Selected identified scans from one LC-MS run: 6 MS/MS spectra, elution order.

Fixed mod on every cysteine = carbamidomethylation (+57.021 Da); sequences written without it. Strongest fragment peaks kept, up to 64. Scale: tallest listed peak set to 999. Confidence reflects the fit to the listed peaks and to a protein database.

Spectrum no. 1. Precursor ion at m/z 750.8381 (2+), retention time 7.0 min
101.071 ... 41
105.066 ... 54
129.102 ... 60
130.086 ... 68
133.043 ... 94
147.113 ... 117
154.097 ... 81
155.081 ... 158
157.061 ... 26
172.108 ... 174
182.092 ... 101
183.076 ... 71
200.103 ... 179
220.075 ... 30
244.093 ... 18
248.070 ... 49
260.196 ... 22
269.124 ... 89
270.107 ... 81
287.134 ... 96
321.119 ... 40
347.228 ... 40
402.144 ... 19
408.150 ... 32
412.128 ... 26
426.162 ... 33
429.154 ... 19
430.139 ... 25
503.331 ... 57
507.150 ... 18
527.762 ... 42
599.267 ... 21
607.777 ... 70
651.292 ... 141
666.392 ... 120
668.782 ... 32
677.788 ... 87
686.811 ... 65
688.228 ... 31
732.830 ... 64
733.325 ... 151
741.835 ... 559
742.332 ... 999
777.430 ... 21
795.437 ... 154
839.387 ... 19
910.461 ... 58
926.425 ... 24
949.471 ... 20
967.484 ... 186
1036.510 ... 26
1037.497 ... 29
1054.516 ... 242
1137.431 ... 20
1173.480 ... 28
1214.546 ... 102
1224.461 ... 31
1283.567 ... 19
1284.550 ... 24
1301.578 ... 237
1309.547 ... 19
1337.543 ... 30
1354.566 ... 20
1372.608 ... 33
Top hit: QASCSGDEYRSLK (0.99)
Precursor error: -3.9 ppm
Explained intensity: 86%
Protein: Phosphoacetylglucosamine mutase (PGM3, O95394)
Peak labels:
101.071 ... 41 <a1>
105.066 ... 54 <n/a>
129.102 ... 60 <y1-H2O>
130.086 ... 68 <y1-NH3>
133.043 ... 94 <immonium C(cam)>
147.113 ... 117 <y1>
154.097 ... 81 <n/a>
155.081 ... 158 <n/a>
157.061 ... 26 <n/a>
172.108 ... 174 <a2>
182.092 ... 101 <b2-H2O>
183.076 ... 71 <b2-NH3>
200.103 ... 179 <b2>
220.075 ... 30 <int SC-CO>
244.093 ... 18 <n/a>
248.070 ... 49 <int SC>
260.196 ... 22 <y2>
269.124 ... 89 <b3-H2O>
270.107 ... 81 <b3-NH3>
287.134 ... 96 <b3>
321.119 ... 40 <n/a>
347.228 ... 40 <y3>
402.144 ... 19 <n/a>
408.150 ... 32 <n/a>
412.128 ... 26 <n/a>
426.162 ... 33 <n/a>
429.154 ... 19 <b4-H2O>
430.139 ... 25 <b4-NH3>
503.331 ... 57 <y4>
507.150 ... 18 <n/a>
527.762 ... 42 <y9++>
599.267 ... 21 <y10-NH3++>
607.777 ... 70 <y10++>
651.292 ... 141 <y11++>
666.392 ... 120 <y5>
668.782 ... 32 <b12-H2O++>
677.788 ... 87 <b12++>
686.811 ... 65 <y12++>
688.228 ... 31 <b7-H2O>
732.830 ... 64 <n/a>
733.325 ... 151 <n/a>
741.835 ... 559 <precursor-H2O++>
742.332 ... 999 <precursor-NH3++>
777.430 ... 21 <y6-H2O>
795.437 ... 154 <y6>
839.387 ... 19 <n/a>
910.461 ... 58 <y7>
926.425 ... 24 <n/a>
949.471 ... 20 <y8-H2O>
967.484 ... 186 <y8>
1036.510 ... 26 <y9-H2O>
1037.497 ... 29 <y9-NH3>
1054.516 ... 242 <y9>
1137.431 ... 20 <b10-NH3>
1173.480 ... 28 <n/a>
1214.546 ... 102 <y10>
1224.461 ... 31 <b11-NH3>
1283.567 ... 19 <y11-H2O>
1284.550 ... 24 <y11-NH3>
1301.578 ... 237 <y11>
1309.547 ... 19 <n/a>
1337.543 ... 30 <b12-NH3>
1354.566 ... 20 <b12>
1372.608 ... 33 <y12>

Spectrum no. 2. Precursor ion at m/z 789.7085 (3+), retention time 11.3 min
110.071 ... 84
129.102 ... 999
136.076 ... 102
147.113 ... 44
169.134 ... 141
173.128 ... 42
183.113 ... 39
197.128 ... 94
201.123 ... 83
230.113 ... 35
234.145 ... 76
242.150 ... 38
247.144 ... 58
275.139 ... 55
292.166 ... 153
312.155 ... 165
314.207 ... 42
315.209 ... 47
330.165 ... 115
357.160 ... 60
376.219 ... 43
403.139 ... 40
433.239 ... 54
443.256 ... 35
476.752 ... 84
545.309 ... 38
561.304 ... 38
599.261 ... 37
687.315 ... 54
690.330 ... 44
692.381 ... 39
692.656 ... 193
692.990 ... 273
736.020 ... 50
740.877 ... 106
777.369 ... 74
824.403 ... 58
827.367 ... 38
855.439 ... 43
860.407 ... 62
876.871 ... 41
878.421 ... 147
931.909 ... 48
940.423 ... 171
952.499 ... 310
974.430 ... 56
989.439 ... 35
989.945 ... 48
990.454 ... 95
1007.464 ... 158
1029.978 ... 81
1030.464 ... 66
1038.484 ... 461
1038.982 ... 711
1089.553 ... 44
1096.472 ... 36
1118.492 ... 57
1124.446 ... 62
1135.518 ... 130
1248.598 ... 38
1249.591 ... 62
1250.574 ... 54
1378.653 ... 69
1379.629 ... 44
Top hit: YKPVCNQVECHPYFNQRK (0.99)
Precursor error: -0.5 ppm
Explained intensity: 64%
Peak labels:
110.071 ... 84 <immonium H>
129.102 ... 999 <y1-H2O>
136.076 ... 102 <immonium Y>
147.113 ... 44 <y1>
169.134 ... 141 <n/a>
173.128 ... 42 <n/a>
183.113 ... 39 <n/a>
197.128 ... 94 <n/a>
201.123 ... 83 <n/a>
230.113 ... 35 <n/a>
234.145 ... 76 <n/a>
242.150 ... 38 <n/a>
247.144 ... 58 <n/a>
275.139 ... 55 <b2-NH3>
292.166 ... 153 <b2>
312.155 ... 165 <n/a>
314.207 ... 42 <n/a>
315.209 ... 47 <n/a>
330.165 ... 115 <n/a>
357.160 ... 60 <int PVC>
376.219 ... 43 <n/a>
403.139 ... 40 <int CNQ>
433.239 ... 54 <n/a>
443.256 ... 35 <n/a>
476.752 ... 84 <y7++>
545.309 ... 38 <y4>
561.304 ... 38 <n/a>
599.261 ... 37 <int PVCNQ>
687.315 ... 54 <n/a>
690.330 ... 44 <n/a>
692.381 ... 39 <y5>
692.656 ... 193 <y16+++>
692.990 ... 273 <y16+++ isotope>
736.020 ... 50 <n/a>
740.877 ... 106 <n/a>
777.369 ... 74 <n/a>
824.403 ... 58 <n/a>
827.367 ... 38 <n/a>
855.439 ... 43 <y6>
860.407 ... 62 <y13++>
876.871 ... 41 <n/a>
878.421 ... 147 <n/a>
931.909 ... 48 <y14-NH3++>
940.423 ... 171 <y14++>
952.499 ... 310 <y7>
974.430 ... 56 <n/a>
989.439 ... 35 <n/a>
989.945 ... 48 <y15++>
990.454 ... 95 <y15++ isotope>
1007.464 ... 158 <n/a>
1029.978 ... 81 <y16-NH3++>
1030.464 ... 66 <n/a>
1038.484 ... 461 <y16++>
1038.982 ... 711 <y16++ isotope>
1089.553 ... 44 <y8>
1096.472 ... 36 <n/a>
1118.492 ... 57 <n/a>
1124.446 ... 62 <n/a>
1135.518 ... 130 <n/a>
1248.598 ... 38 <n/a>
1249.591 ... 62 <y9>
1250.574 ... 54 <n/a>
1378.653 ... 69 <y10>
1379.629 ... 44 <n/a>

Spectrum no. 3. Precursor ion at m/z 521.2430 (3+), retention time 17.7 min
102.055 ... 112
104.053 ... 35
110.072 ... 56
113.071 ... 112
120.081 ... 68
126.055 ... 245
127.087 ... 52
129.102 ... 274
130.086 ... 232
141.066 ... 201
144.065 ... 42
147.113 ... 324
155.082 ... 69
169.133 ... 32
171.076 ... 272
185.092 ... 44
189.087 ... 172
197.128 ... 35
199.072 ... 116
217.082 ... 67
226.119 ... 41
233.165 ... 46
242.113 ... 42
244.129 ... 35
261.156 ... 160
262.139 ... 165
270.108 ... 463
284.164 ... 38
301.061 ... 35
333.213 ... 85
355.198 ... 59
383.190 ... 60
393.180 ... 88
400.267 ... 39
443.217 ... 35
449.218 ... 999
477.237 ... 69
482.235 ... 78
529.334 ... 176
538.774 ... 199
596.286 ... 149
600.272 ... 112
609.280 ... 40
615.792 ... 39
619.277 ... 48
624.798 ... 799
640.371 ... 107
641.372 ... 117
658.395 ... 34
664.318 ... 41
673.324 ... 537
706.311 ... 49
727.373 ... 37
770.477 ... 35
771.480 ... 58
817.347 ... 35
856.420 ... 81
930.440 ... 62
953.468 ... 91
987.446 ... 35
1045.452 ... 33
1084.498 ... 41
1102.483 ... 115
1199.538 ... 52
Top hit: ESPGDLTRSPEMDK (0.99)
Precursor error: -1.2 ppm
Explained intensity: 65%
Protein: Zinc finger ZZ-type and EF-hand domain-containing protein 1 (ZZEF1, O43149)
Peak labels:
102.055 ... 112 <a1>
104.053 ... 35 <immonium M>
110.072 ... 56 <n/a>
113.071 ... 112 <n/a>
120.081 ... 68 <n/a>
126.055 ... 245 <n/a>
127.087 ... 52 <int PG-CO>
129.102 ... 274 <y1-H2O>
130.086 ... 232 <y1-NH3>
141.066 ... 201 <n/a>
144.065 ... 42 <n/a>
147.113 ... 324 <y1>
155.082 ... 69 <int PG>
169.133 ... 32 <n/a>
171.076 ... 272 <n/a>
185.092 ... 44 <int SP>
189.087 ... 172 <a2>
197.128 ... 35 <n/a>
199.072 ... 116 <b2-H2O>
217.082 ... 67 <b2>
226.119 ... 41 <n/a>
233.165 ... 46 <n/a>
242.113 ... 42 <int SPG>
244.129 ... 35 <y2-H2O>
261.156 ... 160 <n/a>
262.139 ... 165 <y2>
270.108 ... 463 <int PGD>
284.164 ... 38 <n/a>
301.061 ... 35 <n/a>
333.213 ... 85 <n/a>
355.198 ... 59 <n/a>
383.190 ... 60 <int PGDL>
393.180 ... 88 <y3>
400.267 ... 39 <n/a>
443.217 ... 35 <n/a>
449.218 ... 999 <y12+++>
477.237 ... 69 <n/a>
482.235 ... 78 <y8++>
529.334 ... 176 <n/a>
538.774 ... 199 <y9++>
596.286 ... 149 <y10++>
600.272 ... 112 <n/a>
609.280 ... 40 <n/a>
615.792 ... 39 <y11-H2O++>
619.277 ... 48 <y5>
624.798 ... 799 <y11++>
640.371 ... 107 <n/a>
641.372 ... 117 <n/a>
658.395 ... 34 <n/a>
664.318 ... 41 <y12-H2O++>
673.324 ... 537 <y12++>
706.311 ... 49 <y6>
727.373 ... 37 <n/a>
770.477 ... 35 <n/a>
771.480 ... 58 <n/a>
817.347 ... 35 <n/a>
856.420 ... 81 <b8>
930.440 ... 62 <n/a>
953.468 ... 91 <n/a>
987.446 ... 35 <n/a>
1045.452 ... 33 <n/a>
1084.498 ... 41 <n/a>
1102.483 ... 115 <n/a>
1199.538 ... 52 <n/a>

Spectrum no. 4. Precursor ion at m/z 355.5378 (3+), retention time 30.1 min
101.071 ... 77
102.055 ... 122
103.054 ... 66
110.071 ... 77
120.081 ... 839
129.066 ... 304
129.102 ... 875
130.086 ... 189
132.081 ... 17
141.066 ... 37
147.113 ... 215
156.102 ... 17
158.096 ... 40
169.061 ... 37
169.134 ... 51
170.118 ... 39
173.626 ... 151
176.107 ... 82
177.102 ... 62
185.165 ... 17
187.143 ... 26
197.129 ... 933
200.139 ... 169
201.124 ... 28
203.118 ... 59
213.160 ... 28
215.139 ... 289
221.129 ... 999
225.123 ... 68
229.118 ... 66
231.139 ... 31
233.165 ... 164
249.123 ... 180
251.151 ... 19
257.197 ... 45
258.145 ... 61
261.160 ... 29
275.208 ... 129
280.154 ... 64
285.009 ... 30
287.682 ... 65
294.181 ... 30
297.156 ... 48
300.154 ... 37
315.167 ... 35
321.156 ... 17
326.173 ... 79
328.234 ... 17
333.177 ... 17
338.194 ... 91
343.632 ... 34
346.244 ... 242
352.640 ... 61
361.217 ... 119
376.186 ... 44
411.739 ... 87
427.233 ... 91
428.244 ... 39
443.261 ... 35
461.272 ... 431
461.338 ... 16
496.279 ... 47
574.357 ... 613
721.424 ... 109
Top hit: EITFLDAKK (0.99)
Precursor error: +0.2 ppm
Explained intensity: 71%
Protein: Inverted formin-2 (INF2, Q27J81)
Peak labels:
101.071 ... 77 <n/a>
102.055 ... 122 <a1>
103.054 ... 66 <n/a>
110.071 ... 77 <n/a>
120.081 ... 839 <immonium F>
129.066 ... 304 <n/a>
129.102 ... 875 <y1-H2O>
130.086 ... 189 <y1-NH3>
132.081 ... 17 <n/a>
141.066 ... 37 <n/a>
147.113 ... 215 <y1>
156.102 ... 17 <n/a>
158.096 ... 40 <n/a>
169.061 ... 37 <n/a>
169.134 ... 51 <n/a>
170.118 ... 39 <n/a>
173.626 ... 151 <y3++>
176.107 ... 82 <n/a>
177.102 ... 62 <n/a>
185.165 ... 17 <n/a>
187.143 ... 26 <n/a>
197.129 ... 933 <n/a>
200.139 ... 169 <int AK>
201.124 ... 28 <int LD-CO>
203.118 ... 59 <n/a>
213.160 ... 28 <n/a>
215.139 ... 289 <a2>
221.129 ... 999 <int TF-CO>
225.123 ... 68 <b2-H2O>
229.118 ... 66 <int LD>
231.139 ... 31 <y4++>
233.165 ... 164 <int FL-CO>
249.123 ... 180 <int TF>
251.151 ... 19 <n/a>
257.197 ... 45 <y2-H2O>
258.145 ... 61 <n/a>
261.160 ... 29 <int FL>
275.208 ... 129 <y2>
280.154 ... 64 <n/a>
285.009 ... 30 <n/a>
287.682 ... 65 <y5++>
294.181 ... 30 <n/a>
297.156 ... 48 <n/a>
300.154 ... 37 <int LDA>
315.167 ... 35 <int DAK>
321.156 ... 17 <n/a>
326.173 ... 79 <b3-H2O>
328.234 ... 17 <y3-H2O>
333.177 ... 17 <n/a>
338.194 ... 91 <n/a>
343.632 ... 34 <n/a>
346.244 ... 242 <y3>
352.640 ... 61 <n/a>
361.217 ... 119 <y6++>
376.186 ... 44 <int FLD>
411.739 ... 87 <y7++>
427.233 ... 91 <n/a>
428.244 ... 39 <n/a>
443.261 ... 35 <y4-H2O>
461.272 ... 431 <y4>
461.338 ... 16 <n/a>
496.279 ... 47 <n/a>
574.357 ... 613 <y5>
721.424 ... 109 <y6>

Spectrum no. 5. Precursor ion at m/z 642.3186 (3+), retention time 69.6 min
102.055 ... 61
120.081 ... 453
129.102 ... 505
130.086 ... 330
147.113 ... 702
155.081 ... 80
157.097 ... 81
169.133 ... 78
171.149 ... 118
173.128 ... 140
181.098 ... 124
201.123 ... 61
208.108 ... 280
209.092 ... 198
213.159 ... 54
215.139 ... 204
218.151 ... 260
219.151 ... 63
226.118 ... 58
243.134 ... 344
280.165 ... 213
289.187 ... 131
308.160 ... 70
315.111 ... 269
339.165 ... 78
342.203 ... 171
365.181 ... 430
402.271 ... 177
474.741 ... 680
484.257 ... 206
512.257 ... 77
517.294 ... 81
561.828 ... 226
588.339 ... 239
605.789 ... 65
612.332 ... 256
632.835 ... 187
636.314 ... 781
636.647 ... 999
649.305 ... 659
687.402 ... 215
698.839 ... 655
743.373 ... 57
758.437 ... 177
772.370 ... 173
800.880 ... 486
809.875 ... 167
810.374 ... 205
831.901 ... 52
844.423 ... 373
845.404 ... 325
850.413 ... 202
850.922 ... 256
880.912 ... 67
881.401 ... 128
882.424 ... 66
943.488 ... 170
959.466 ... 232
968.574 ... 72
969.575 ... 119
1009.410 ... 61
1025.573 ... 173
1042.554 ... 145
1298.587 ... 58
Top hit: QPVGFVSFDSRSEAEAAK (0.99)
Precursor error: +0.7 ppm
Explained intensity: 64%
Protein: RNA-binding protein with multiple splicing (RBPMS, Q93062)
Peak labels:
102.055 ... 61 <immonium E>
120.081 ... 453 <immonium F>
129.102 ... 505 <y1-H2O>
130.086 ... 330 <y1-NH3>
147.113 ... 702 <y1>
155.081 ... 80 <n/a>
157.097 ... 81 <int VG>
169.133 ... 78 <n/a>
171.149 ... 118 <n/a>
173.128 ... 140 <n/a>
181.098 ... 124 <n/a>
201.123 ... 61 <y2-NH3>
208.108 ... 280 <b2-H2O>
209.092 ... 198 <b2-NH3>
213.159 ... 54 <n/a>
215.139 ... 204 <n/a>
218.151 ... 260 <y2>
219.151 ... 63 <n/a>
226.118 ... 58 <b2>
243.134 ... 344 <n/a>
280.165 ... 213 <n/a>
289.187 ... 131 <y3>
308.160 ... 70 <b3-NH3>
315.111 ... 269 <n/a>
339.165 ... 78 <n/a>
342.203 ... 171 <n/a>
365.181 ... 430 <b4-NH3>
402.271 ... 177 <n/a>
474.741 ... 680 <y9++>
484.257 ... 206 <n/a>
512.257 ... 77 <b5-NH3>
517.294 ... 81 <n/a>
561.828 ... 226 <n/a>
588.339 ... 239 <n/a>
605.789 ... 65 <y11++>
612.332 ... 256 <n/a>
632.835 ... 187 <n/a>
636.314 ... 781 <precursor-H2O+++>
636.647 ... 999 <precursor-NH3+++>
649.305 ... 659 <y12++>
687.402 ... 215 <n/a>
698.839 ... 655 <y13++>
743.373 ... 57 <n/a>
758.437 ... 177 <n/a>
772.370 ... 173 <y14++>
800.880 ... 486 <y15++>
809.875 ... 167 <b15-H2O++>
810.374 ... 205 <b15-NH3++>
831.901 ... 52 <n/a>
844.423 ... 373 <n/a>
845.404 ... 325 <n/a>
850.413 ... 202 <y16++>
850.922 ... 256 <y16++ isotope>
880.912 ... 67 <b17-H2O++>
881.401 ... 128 <b17-NH3++>
882.424 ... 66 <n/a>
943.488 ... 170 <n/a>
959.466 ... 232 <b9-H2O>
968.574 ... 72 <n/a>
969.575 ... 119 <n/a>
1009.410 ... 61 <n/a>
1025.573 ... 173 <n/a>
1042.554 ... 145 <n/a>
1298.587 ... 58 <n/a>

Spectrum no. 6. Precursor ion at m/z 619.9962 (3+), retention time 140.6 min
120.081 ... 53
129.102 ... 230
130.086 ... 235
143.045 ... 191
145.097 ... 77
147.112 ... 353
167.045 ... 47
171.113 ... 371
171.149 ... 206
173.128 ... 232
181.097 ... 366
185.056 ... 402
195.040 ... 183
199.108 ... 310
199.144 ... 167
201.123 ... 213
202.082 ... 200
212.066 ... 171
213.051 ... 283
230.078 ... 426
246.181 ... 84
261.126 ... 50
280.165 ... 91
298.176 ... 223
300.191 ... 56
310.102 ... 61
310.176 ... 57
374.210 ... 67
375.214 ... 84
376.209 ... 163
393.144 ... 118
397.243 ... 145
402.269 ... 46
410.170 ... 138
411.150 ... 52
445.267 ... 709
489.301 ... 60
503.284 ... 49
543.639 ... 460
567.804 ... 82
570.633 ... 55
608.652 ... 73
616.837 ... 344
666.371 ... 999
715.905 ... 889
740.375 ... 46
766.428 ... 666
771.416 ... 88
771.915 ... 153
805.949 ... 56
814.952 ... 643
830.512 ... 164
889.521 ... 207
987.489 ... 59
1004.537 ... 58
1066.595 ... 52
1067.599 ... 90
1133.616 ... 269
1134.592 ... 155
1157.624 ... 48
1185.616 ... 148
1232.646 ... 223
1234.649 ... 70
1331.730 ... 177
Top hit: DNPTVVVEDLRLCTVK (0.99)
Precursor error: +0.1 ppm
Explained intensity: 74%
Protein: Arf-GAP with coiled-coil, ANK repeat and PH domain-containing protein 2 (ACAP2, Q15057)
Peak labels:
120.081 ... 53 <n/a>
129.102 ... 230 <y1-H2O>
130.086 ... 235 <y1-NH3>
143.045 ... 191 <n/a>
145.097 ... 77 <n/a>
147.112 ... 353 <y1>
167.045 ... 47 <n/a>
171.113 ... 371 <int PT-CO>
171.149 ... 206 <int VV-CO>
173.128 ... 232 <int TV-CO>
181.097 ... 366 <int PT-H2O>
185.056 ... 402 <n/a>
195.040 ... 183 <n/a>
199.108 ... 310 <int PT>
199.144 ... 167 <int VV>
201.123 ... 213 <int TV>
202.082 ... 200 <a2>
212.066 ... 171 <b2-H2O>
213.051 ... 283 <b2-NH3>
230.078 ... 426 <b2>
246.181 ... 84 <y2>
261.126 ... 50 <n/a>
280.165 ... 91 <int PTV-H2O>
298.176 ... 223 <int PTV>
300.191 ... 56 <int TVV>
310.102 ... 61 <b3-NH3>
310.176 ... 57 <n/a>
374.210 ... 67 <n/a>
375.214 ... 84 <n/a>
376.209 ... 163 <n/a>
393.144 ... 118 <n/a>
397.243 ... 145 <int PTVV>
402.269 ... 46 <n/a>
410.170 ... 138 <b4-H2O>
411.150 ... 52 <b4-NH3>
445.267 ... 709 <y7++>
489.301 ... 60 <n/a>
503.284 ... 49 <n/a>
543.639 ... 460 <y14+++>
567.804 ... 82 <n/a>
570.633 ... 55 <n/a>
608.652 ... 73 <n/a>
616.837 ... 344 <y10++>
666.371 ... 999 <y11++>
715.905 ... 889 <y12++>
740.375 ... 46 <n/a>
766.428 ... 666 <y13++>
771.416 ... 88 <n/a>
771.915 ... 153 <n/a>
805.949 ... 56 <y14-H2O++>
814.952 ... 643 <y14++>
830.512 ... 164 <n/a>
889.521 ... 207 <y7>
987.489 ... 59 <n/a>
1004.537 ... 58 <n/a>
1066.595 ... 52 <n/a>
1067.599 ... 90 <n/a>
1133.616 ... 269 <n/a>
1134.592 ... 155 <n/a>
1157.624 ... 48 <n/a>
1185.616 ... 148 <n/a>
1232.646 ... 223 <n/a>
1234.649 ... 70 <n/a>
1331.730 ... 177 <y11>

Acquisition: Derived from Homo sapiens. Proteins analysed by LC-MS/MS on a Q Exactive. Conditions of this sample: method: Q Exactive, LC-MS/MS. Proteins were subjected to digestion with trypsin. Spectra were acquired by HCD fragmentation.